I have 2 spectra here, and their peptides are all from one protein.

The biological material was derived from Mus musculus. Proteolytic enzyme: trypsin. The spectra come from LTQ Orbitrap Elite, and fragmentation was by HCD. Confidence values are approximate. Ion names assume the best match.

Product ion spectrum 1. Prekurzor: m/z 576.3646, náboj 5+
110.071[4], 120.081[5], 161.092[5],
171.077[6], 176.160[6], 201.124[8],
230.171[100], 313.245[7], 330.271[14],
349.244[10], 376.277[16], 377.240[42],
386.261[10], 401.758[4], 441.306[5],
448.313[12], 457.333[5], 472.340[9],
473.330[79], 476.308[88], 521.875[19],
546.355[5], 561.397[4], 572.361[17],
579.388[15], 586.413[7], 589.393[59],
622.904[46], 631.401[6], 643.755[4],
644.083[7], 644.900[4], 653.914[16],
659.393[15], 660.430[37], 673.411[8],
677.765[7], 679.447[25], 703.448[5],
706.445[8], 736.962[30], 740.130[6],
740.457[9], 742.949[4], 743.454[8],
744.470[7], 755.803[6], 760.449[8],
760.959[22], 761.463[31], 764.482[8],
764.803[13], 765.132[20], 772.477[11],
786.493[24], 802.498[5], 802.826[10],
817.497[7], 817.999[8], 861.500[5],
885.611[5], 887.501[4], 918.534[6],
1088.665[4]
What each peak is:
y1+ +K(+229.16): 376.277
y2+ +P: 473.330
y3+ +I: 586.413
y4++ +K(+229.16): 472.340
y5++ +V: 521.875
y6++ +D: 579.388
y7++ +S: 622.904
y8++ +I: 679.447
y9++ +D: 736.962
y10++ +V: 786.493
y11+++ +K(+229.16): 643.755
y13+++ +ST: 706.445
y14+++ +T: 740.130
b1+ +(+229.16)-F: 377.240
b2+ +V: 476.308
b3+ +I: 589.393
b4+ +A: 660.430
b8++: 653.914
b9++ +V: 703.448
b10++ +D: 760.959
b11++ +I: 817.497
b13++ +SD: 918.534
b15+++ +VK(+229.16): 764.803
b16+++ +I: 802.498
a1+: 349.244
a2+: 448.313
a3+: 561.397
internal IS: 201.124
internal K(+229.16)V: 457.333
internal K(+229.16)VD: 572.361
internal SDVK(+229.16): 659.393
internal TK(+229.16)VD: 673.411
imm F: 120.081
intact tag: 230.171
b10++ M+1: 761.463
b15+++ M+1: 765.132
b16+++ M+1: 802.826
b11++ M+1: 817.999
Proposed peptide: (+229.16)-FVIATSTK(+229.16)VDISDVK(+229.16)IPK(+229.16) 99%

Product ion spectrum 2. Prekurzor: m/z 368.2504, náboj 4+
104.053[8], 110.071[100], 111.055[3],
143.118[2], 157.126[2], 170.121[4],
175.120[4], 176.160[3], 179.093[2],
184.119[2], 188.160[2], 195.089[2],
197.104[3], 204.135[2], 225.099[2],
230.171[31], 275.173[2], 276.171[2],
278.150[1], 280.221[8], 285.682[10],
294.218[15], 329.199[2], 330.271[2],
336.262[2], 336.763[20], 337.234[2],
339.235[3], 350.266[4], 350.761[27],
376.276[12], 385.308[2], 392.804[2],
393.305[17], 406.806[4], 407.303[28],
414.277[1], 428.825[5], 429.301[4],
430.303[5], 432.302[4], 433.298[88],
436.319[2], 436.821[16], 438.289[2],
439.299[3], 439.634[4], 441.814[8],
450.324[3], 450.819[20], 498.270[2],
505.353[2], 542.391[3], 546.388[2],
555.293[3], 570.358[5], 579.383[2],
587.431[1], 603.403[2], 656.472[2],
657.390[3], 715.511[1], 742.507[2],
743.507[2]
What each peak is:
y1+ +K(+229.16): 376.276
y2+ +G: 433.298
y3+ +H: 570.358
y3++: 285.682
y4+ +S: 657.390
y4++: 329.199
b1+ +(+229.16)-K(+229.16): 587.431
b1++: 294.218
b2++ +L: 350.761
b3++ +L: 407.303
b4++ +S: 450.819
b4-H2O++: 441.814
internal HG: 195.089
internal SH-CO: 197.104
internal SH: 225.099
imm H: 110.071
intact tag: 230.171
Proposed peptide: (+229.16)-K(+229.16)LLSHGK(+229.16) 99%

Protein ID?
Large ribosomal subunit protein eL6 (Rpl6, P47911).

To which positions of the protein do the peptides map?
KLLSHGK (132-138), FVIATSTKVDISDVKIPK (201-218).

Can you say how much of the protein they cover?
That is 25 of 296 residues, so 8%.